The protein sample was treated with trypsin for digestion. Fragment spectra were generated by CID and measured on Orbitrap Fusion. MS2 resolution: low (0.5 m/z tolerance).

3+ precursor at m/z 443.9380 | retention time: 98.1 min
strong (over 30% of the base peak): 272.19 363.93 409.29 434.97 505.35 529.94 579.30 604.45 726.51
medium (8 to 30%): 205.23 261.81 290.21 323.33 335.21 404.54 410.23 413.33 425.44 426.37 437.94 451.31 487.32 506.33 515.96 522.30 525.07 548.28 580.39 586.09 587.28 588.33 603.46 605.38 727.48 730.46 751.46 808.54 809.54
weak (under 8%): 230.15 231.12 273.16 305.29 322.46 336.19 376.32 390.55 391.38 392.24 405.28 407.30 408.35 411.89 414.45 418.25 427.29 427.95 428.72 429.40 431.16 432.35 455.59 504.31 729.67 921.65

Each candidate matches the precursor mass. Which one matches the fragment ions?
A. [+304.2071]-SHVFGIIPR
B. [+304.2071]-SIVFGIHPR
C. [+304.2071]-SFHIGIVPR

Answer B: [+304.2071]-SIVFGIHPR. Matched b and y ions stand at 3 for A, 17 for B and 3 for C.

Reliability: 0.99
Marked peaks:
y3^2 205.23
y4^2 261.81
y2 272.19
y5^2 290.21
y6^2 363.93
b4^2 376.32
y3 409.29
y3+i 410.23
y7^2 413.33
parent-H2O^3 437.94
b2-H2O 487.32
b2 505.35
b2+i 506.33
y4 522.30
b7^2 529.94
y5 579.30
y5+i 580.39
b3 604.45
b3+i 605.38
y6 726.51
y6+i 727.48
b4 751.46
b5 808.54
b5+i 809.54
b6 921.65